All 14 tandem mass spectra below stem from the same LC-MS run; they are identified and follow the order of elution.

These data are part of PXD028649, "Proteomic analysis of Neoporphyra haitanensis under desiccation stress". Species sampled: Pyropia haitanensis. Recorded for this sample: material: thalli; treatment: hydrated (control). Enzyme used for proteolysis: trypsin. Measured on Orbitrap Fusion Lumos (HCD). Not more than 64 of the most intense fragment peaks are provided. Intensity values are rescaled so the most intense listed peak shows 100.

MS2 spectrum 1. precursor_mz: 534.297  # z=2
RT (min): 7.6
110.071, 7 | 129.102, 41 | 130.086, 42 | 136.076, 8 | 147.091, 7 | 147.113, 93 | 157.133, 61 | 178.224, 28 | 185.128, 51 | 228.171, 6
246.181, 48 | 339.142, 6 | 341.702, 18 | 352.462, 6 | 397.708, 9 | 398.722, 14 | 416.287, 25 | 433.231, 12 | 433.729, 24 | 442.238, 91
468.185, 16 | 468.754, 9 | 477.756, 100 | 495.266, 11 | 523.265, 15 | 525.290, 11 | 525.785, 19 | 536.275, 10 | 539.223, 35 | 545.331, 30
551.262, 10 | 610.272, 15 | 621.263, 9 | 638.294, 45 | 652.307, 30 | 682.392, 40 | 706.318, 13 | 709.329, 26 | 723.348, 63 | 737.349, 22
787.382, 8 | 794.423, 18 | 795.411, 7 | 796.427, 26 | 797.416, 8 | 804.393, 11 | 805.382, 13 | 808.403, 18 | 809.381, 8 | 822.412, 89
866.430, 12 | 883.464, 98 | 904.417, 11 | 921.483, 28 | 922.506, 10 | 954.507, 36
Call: LASNHEAVVK
Posterior probability: 99%
Peak labels: 147.11 y1; 246.18 y2; 416.29 y4; 545.33 y5; 682.39 y6; 341.70 y6^2; 796.43 y7; 398.72 y7^2; 883.46 y8; 442.24 y8^2; 954.51 y9; 477.76 y9^2; 185.13 b2; 523.27 b5; 652.31 b6; 723.35 b7; 822.41 b8; 921.48 b9; 129.10 y1-H2O; 130.09 y1-NH3; 228.17 y2-H2O; 866.43 y8-NH3; 433.23 y8-H2O^2; 433.73 y8-NH3^2; 468.75 y9-H2O^2; 706.32 b7-NH3; 804.39 b8-H2O; 805.38 b8-NH3; 157.13 a2; 495.27 a5; 794.42 a8; 525.29 parent-H2O^2; 525.79 parent-NH3^2; 339.14 int. SNH; 468.19 int. SNHE; 110.07 immonium H

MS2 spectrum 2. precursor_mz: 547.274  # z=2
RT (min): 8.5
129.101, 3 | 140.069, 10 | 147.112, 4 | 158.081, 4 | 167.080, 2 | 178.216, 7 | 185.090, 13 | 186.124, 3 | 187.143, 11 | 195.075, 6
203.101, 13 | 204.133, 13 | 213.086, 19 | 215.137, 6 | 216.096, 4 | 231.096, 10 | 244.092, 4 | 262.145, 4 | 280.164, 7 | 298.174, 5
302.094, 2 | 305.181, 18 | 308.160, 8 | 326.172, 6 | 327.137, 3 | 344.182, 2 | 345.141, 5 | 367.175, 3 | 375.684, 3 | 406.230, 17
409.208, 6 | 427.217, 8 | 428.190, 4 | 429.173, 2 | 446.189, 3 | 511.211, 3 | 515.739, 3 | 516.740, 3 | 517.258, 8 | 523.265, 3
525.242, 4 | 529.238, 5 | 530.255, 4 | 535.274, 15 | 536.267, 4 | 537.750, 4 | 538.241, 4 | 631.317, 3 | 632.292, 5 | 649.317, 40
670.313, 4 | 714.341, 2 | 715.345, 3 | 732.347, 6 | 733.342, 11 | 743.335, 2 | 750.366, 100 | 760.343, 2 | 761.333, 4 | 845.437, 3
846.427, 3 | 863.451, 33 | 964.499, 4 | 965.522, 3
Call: ETITNETTGK
Posterior probability: 99%
Peak labels: 147.11 y1; 204.13 y2; 305.18 y3; 406.23 y4; 535.27 y5; 649.32 y6; 750.37 y7; 375.68 y7^2; 863.45 y8; 964.50 y9; 231.10 b2; 344.18 b3; 129.10 y1-H2O; 186.12 y2-H2O; 517.26 y5-H2O; 631.32 y6-H2O; 632.29 y6-NH3; 732.35 y7-H2O; 733.34 y7-NH3; 367.18 y7-NH3^2; 845.44 y8-H2O; 846.43 y8-NH3; 213.09 b2-H2O; 326.17 b3-H2O; 427.22 b4-H2O; 670.31 b6-H2O; 203.10 a2; 244.09 int. NE; 345.14 int. TNE; 446.19 int. TNET

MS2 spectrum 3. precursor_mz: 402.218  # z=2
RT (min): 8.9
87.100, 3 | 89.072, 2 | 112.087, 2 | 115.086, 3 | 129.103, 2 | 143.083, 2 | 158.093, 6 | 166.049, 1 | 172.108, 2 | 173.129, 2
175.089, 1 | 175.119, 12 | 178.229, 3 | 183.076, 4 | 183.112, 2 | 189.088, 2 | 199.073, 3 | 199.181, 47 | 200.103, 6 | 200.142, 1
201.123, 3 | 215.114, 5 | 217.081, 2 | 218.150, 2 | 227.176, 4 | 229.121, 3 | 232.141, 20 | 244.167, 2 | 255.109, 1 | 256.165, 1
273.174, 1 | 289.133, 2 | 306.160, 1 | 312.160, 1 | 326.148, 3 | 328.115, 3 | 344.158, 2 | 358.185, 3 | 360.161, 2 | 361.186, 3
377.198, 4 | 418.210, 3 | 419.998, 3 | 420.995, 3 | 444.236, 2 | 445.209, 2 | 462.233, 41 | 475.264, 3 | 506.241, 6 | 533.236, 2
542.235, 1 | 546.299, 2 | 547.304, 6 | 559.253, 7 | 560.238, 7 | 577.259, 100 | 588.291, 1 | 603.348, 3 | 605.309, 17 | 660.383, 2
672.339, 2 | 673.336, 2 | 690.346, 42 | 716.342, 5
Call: IIDTEGR
Posterior probability: 99%
Peak labels: 175.12 y1; 232.14 y2; 361.19 y3; 462.23 y4; 577.26 y5; 289.13 y5^2; 690.35 y6; 227.18 b2; 158.09 y1-NH3; 215.11 y2-NH3; 344.16 y3-NH3; 445.21 y4-NH3; 559.25 y5-H2O; 560.24 y5-NH3; 672.34 y6-H2O; 199.18 a2; 189.09 int. DT-CO; 199.07 int. DT-H2O; 201.12 int. ID-CO; 217.08 int. DT; 229.12 int. ID; 112.09 immonium R-NH3

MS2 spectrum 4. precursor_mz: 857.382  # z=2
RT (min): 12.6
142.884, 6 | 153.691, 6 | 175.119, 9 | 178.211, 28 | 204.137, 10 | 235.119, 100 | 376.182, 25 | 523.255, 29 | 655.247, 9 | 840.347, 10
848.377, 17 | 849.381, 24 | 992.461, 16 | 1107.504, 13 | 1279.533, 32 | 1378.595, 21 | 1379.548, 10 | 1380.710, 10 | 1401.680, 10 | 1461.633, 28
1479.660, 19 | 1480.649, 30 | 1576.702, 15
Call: HPTVGDDEETMNNVR
Posterior probability: 90%
Peak labels: 175.12 y1; 992.46 y8; 1279.53 y11; 1378.60 y12; 1479.66 y13; 1576.70 y14; 235.12 b2; 1461.63 y13-H2O; 655.25 b12-NH3^2; 848.38 parent-H2O^2

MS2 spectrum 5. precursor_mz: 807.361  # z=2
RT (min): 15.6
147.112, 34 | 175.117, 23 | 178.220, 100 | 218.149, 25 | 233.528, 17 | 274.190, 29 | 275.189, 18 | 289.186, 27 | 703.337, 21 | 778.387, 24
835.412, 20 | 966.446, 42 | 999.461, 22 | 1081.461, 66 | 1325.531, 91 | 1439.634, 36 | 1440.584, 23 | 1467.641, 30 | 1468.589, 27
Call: TLRDEYGMDEDAAK
Posterior probability: 90%
Peak labels: 147.11 y1; 218.15 y2; 289.19 y3; 966.45 b8; 1081.46 b9; 1325.53 b11

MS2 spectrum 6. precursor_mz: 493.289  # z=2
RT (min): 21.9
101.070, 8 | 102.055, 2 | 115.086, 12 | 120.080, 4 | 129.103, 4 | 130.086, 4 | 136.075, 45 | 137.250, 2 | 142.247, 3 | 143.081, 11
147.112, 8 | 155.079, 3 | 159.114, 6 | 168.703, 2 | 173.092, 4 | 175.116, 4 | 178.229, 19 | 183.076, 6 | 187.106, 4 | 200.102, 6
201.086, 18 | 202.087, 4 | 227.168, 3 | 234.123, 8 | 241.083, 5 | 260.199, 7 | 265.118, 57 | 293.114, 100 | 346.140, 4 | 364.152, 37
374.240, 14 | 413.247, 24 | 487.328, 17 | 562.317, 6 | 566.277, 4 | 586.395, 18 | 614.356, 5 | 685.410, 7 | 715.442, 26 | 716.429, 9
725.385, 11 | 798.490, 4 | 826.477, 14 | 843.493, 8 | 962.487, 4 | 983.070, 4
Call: AAQEVINLK
Posterior probability: 99%
Peak labels: 147.11 y1; 260.20 y2; 374.24 y3; 487.33 y4; 586.40 y5; 715.44 y6; 843.49 y7; 143.08 b2; 129.10 y1-H2O; 130.09 y1-NH3; 826.48 y7-NH3; 413.25 y7-H2O^2; 115.09 a2; 101.07 immonium Q; 102.06 immonium E

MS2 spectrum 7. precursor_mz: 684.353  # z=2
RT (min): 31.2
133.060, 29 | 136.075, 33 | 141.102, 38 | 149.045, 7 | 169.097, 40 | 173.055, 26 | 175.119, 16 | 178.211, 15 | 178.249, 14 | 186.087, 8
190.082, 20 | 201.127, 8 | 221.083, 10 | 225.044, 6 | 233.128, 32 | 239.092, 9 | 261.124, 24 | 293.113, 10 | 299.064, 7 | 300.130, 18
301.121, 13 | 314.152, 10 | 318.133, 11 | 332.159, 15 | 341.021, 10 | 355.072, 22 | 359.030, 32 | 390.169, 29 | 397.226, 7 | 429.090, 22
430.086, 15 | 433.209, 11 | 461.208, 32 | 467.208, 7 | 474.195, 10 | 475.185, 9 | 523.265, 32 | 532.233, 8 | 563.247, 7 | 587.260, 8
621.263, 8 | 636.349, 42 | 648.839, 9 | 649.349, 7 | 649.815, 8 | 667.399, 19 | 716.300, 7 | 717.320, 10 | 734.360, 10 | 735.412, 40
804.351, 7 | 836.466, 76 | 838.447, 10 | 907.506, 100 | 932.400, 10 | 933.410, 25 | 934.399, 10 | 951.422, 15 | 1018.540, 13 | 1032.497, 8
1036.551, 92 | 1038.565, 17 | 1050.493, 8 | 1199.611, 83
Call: APYEATVLYNAR
Posterior probability: 99%
Peak labels: 175.12 y1; 523.27 y4; 636.35 y5; 735.41 y6; 836.47 y7; 907.51 y8; 1036.55 y9; 1199.61 y10; 648.84 y11^2; 169.10 b2; 332.16 b3; 461.21 b4; 532.23 b5; 1018.54 y9-H2O; 314.15 b3-H2O; 141.10 a2; 433.21 a4; 186.09 int. NA; 233.13 int. PY-CO; 261.12 int. PY; 293.11 int. YE; 390.17 int. PYE; 136.08 immonium Y

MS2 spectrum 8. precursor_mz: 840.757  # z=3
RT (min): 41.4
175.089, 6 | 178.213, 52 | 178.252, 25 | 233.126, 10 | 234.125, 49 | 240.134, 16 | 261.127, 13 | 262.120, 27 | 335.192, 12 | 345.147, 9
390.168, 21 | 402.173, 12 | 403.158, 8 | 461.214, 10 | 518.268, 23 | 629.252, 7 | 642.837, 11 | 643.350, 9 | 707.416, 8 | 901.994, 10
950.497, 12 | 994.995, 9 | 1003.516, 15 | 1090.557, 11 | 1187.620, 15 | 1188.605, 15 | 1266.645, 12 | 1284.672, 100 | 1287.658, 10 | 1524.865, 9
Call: NFTGIDAPYEKPPSPEITLDTSK
Posterior probability: 90%
Peak labels: 335.19 y3; 1003.52 y9; 1090.56 y10; 1187.62 y11; 1284.67 y12; 642.84 y12^2; 262.12 b2; 1266.65 y12-H2O; 402.17 b4-H2O; 403.16 b4-NH3; 234.13 a2; 390.17 int. PYE

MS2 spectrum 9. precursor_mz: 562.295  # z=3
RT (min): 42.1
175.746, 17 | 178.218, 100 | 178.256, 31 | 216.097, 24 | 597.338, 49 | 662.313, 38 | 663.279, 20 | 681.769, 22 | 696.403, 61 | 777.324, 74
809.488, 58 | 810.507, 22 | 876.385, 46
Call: RLPTEVLVDGDEWR
Posterior probability: 90%
Peak labels: 777.32 y6; 876.39 y7; 597.34 b5; 696.40 b6; 809.49 b7

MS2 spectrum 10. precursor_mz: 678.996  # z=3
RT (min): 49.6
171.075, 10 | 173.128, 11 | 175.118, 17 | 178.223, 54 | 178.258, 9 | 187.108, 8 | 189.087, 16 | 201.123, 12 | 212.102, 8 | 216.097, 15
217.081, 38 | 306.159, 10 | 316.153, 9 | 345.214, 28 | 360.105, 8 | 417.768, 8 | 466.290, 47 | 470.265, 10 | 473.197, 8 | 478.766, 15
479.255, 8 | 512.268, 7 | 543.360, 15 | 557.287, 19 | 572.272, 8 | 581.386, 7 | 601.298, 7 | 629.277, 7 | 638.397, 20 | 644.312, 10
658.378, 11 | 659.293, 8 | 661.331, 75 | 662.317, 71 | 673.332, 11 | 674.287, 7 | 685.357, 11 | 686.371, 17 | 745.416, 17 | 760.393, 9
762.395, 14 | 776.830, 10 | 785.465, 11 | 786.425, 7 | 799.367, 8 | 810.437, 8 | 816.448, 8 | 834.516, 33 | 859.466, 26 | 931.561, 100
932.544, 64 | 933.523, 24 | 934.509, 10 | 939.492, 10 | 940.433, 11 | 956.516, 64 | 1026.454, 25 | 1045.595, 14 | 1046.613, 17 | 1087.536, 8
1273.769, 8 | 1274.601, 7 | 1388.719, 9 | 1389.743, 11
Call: ALMESDLGMMPNSDGVVIR
Posterior probability: 90%
Peak labels: 175.12 y1; 543.36 y5; 658.38 y6; 745.42 y7; 859.47 y8; 956.52 y9; 478.77 y9^2; 1087.54 y10; 1388.72 y13; 939.49 y9-NH3; 601.30 y11-NH3^2; 799.37 b8-H2O

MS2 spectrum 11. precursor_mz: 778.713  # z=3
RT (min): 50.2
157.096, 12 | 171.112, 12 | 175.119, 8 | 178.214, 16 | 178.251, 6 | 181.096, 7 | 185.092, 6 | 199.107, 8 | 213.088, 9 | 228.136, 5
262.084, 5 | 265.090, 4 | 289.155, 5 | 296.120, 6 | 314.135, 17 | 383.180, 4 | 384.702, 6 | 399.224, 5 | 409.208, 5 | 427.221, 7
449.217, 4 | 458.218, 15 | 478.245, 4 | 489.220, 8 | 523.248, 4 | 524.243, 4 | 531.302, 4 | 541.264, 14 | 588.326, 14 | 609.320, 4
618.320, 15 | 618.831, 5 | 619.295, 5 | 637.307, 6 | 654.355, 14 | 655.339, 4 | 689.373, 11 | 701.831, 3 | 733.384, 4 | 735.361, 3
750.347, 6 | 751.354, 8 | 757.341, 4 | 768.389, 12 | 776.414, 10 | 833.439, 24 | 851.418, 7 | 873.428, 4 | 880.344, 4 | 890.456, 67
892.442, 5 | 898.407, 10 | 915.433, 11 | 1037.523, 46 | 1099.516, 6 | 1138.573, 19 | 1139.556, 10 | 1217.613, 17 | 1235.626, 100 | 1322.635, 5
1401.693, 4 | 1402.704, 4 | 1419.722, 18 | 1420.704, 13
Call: PDTINLNM[+15.9949]PSPTFGGSTGGWLR
Posterior probability: 99%
Peak labels: 175.12 y1; 531.30 y4; 588.33 y5; 689.37 y6; 776.41 y7; 833.44 y8; 890.46 y9; 1037.52 y10; 1138.57 y11; 1235.63 y12; 618.32 y12^2; 1322.64 y13; 1419.72 y14; 213.09 b2; 314.14 b3; 427.22 b4; 541.26 b5; 654.36 b6; 768.39 b7; 915.43 b8; 1099.52 b10; 873.43 y9-NH3; 1217.61 y12-H2O; 609.32 y12-H2O^2; 1401.69 y14-H2O; 1402.70 y14-NH3; 701.83 y14-NH3^2; 296.12 b3-H2O; 409.21 b4-H2O; 523.25 b5-H2O; 524.24 b5-NH3; 637.31 b6-NH3; 751.35 b7-NH3; 898.41 b8-NH3; 185.09 a2; 399.22 a4; 171.11 int. PT-CO; 181.10 int. PT-H2O; 199.11 int. PT; 228.14 int. IN

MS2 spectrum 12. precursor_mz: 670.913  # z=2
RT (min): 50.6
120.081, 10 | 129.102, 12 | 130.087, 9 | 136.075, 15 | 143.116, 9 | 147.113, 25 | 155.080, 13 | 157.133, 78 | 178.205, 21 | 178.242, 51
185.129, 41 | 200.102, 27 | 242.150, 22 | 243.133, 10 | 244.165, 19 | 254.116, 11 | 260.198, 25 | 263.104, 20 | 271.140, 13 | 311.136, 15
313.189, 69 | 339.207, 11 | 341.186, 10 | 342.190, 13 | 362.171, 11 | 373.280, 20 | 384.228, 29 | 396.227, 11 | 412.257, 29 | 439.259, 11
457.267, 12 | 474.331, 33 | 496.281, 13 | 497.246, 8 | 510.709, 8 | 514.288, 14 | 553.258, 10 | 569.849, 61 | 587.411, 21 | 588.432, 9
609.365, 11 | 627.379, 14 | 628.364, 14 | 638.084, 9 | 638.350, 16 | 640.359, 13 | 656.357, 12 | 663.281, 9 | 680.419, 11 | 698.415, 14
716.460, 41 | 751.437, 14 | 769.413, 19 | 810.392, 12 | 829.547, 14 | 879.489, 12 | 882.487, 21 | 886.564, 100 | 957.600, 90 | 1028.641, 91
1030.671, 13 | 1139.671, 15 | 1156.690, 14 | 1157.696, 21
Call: ALQAAGLEITLIK
Posterior probability: 99%
Peak labels: 147.11 y1; 260.20 y2; 373.28 y3; 474.33 y4; 587.41 y5; 716.46 y6; 829.55 y7; 886.56 y8; 957.60 y9; 1028.64 y10; 1156.69 y11; 185.13 b2; 313.19 b3; 384.23 b4; 129.10 y1-H2O; 130.09 y1-NH3; 1139.67 y11-NH3; 569.85 y11-H2O^2; 157.13 a2; 200.10 int. QA; 242.15 int. LQ; 243.13 int. LE; 271.14 int. QAA; 457.27 int. LEIT

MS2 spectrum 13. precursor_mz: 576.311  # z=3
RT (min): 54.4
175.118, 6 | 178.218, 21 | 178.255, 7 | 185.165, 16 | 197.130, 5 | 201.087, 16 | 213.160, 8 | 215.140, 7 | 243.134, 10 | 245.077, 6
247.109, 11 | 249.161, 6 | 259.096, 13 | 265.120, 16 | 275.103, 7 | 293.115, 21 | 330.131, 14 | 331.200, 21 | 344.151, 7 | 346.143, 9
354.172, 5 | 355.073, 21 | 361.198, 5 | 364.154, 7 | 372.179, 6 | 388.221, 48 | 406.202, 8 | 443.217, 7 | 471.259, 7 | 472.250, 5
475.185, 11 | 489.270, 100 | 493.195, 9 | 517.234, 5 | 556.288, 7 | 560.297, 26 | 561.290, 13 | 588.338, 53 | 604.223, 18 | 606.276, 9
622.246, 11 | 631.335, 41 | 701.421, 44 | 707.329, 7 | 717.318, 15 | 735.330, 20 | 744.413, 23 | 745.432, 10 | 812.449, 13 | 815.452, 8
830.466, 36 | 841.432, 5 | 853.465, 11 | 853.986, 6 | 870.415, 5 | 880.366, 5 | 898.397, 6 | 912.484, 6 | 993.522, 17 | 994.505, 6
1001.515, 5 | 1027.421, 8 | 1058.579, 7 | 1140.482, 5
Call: LVDEVLGDAALAAQWR
Posterior probability: 99%
Peak labels: 175.12 y1; 361.20 y2; 560.30 y4; 631.34 y5; 744.41 y6; 815.45 y7; 1001.52 y9; 213.16 b2; 556.29 b5; 841.43 b8; 185.17 a2

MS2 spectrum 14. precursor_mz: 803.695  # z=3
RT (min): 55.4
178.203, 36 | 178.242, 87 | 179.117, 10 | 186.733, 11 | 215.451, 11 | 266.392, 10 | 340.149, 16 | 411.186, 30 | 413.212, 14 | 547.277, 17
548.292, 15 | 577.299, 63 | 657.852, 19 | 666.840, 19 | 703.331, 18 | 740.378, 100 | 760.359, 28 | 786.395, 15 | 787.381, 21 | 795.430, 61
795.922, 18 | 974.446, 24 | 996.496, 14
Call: [-17.0265]-QVEAIDYEEEFVDVGPDSQEK
Posterior probability: 90%
Peak labels: 703.33 y6; 760.36 y7; 974.45 y9; 340.15 b3; 411.19 b4